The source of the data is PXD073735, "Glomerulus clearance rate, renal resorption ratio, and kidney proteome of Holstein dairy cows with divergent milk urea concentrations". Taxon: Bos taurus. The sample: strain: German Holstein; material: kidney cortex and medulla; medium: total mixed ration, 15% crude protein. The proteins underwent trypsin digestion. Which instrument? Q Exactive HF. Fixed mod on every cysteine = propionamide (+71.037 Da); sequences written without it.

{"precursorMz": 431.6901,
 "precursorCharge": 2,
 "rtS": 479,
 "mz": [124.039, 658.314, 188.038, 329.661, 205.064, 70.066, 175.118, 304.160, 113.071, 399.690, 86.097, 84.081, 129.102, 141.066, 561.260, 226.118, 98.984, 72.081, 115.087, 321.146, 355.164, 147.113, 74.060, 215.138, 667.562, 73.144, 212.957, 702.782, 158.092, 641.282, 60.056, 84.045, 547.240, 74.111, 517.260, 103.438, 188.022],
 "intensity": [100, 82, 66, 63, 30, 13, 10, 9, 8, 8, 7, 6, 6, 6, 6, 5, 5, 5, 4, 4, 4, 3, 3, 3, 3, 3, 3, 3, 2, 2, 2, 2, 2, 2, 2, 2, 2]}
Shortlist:
  GM[Oxidation]PQEER, near certain, 98%
Mods: oxidation on M2 | Chemical formula: C33H55N11O14S | Calculated monoisotopic mass: 861.3651 Da | Precursor error: +0.7 ppm | Intensity explained: 50% | Backbone bonds with an ion: 4 of 6 | Observed mass: 861.366 Da
Labelled peaks:
  70.066 P immonium
  84.045 E-H2O immonium
  141.066 b(2)-CH4SO+
  158.092 y(1)-NH3+
  175.118 y(1)+
  205.064 b(2)+
  226.118 int(PQ)
  304.160 y(2)+
  321.146 y(5)-NH3++
  329.661 y(5)++
  399.690 p-CH4SO++
  561.260 y(4)+
  641.282 y(5)-NH3+
  658.314 y(5)+